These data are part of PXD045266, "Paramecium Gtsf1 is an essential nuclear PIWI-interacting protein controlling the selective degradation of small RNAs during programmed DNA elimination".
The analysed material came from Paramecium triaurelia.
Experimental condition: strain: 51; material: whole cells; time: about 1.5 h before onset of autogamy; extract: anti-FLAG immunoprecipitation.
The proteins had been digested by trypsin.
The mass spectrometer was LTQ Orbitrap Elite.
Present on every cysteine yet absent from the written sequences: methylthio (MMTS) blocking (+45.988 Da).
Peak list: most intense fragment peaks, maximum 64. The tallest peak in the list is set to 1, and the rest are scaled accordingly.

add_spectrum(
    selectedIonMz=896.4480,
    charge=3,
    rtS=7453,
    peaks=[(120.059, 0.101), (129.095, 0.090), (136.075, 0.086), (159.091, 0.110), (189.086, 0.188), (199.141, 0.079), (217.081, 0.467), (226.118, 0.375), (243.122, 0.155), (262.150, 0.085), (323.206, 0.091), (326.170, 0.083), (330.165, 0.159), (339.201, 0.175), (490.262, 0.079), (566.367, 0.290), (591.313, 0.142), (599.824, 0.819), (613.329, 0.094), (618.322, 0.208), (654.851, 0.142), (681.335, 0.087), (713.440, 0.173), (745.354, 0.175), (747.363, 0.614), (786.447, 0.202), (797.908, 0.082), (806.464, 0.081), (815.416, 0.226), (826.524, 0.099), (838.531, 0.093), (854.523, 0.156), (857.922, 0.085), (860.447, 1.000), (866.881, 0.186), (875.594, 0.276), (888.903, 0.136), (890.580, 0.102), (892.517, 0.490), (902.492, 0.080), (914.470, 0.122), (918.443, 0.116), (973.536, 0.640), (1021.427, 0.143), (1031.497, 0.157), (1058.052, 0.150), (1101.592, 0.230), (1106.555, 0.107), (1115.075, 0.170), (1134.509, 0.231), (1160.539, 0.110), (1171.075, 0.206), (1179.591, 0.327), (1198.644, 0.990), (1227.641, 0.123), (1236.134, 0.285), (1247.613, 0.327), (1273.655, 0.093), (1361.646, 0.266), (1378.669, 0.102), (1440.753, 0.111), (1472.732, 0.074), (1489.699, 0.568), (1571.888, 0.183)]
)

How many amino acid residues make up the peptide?
Its length is 22 residues.

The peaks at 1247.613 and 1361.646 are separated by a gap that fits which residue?
A residue mass of 114.043, that of asparagine (N), matches the observed gap of 114.033.

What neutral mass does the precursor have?
2686.322 Da, where the mass equals 3 times (m/z − 1.00728).

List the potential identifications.
SEIEDYFHLINQPQIIEQEVSR
Chance of being right: 0.99

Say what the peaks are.
136.075 (immonium Y) | 189.086 (a2) | 217.081 (b2) | 226.118 (int(QP)) | 262.150 (y2) | 330.165 (b3) | 339.201 (int(PQI)) | 490.262 (y4) | 591.313 (y10-NH3²⁺) | 599.824 (y10²⁺) | 618.322 (y5) | 654.851 (y11-H2O²⁺) | 681.335 (b11²⁺) | 745.354 (b12²⁺) | 747.363 (y6) | 857.922 (b14²⁺) | 860.447 (y7) | 902.492 (y15²⁺) | 973.536 (y8) | 1021.427 (b8) | 1101.592 (y9) | 1106.555 (y18-NH3²⁺) | 1115.075 (y18²⁺) | 1134.509 (b9) | 1171.075 (y19-NH3²⁺) | 1179.591 (y19²⁺) | 1198.644 (y10) | 1227.641 (y20-NH3²⁺) | 1236.134 (y20²⁺) | 1247.613 (b10) | 1361.646 (b11) | 1440.753 (y12) | 1489.699 (b12)

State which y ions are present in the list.
y2, y4, y5, y6, y7, y8, y9, y10, y12, y15, y18, y19 and y20.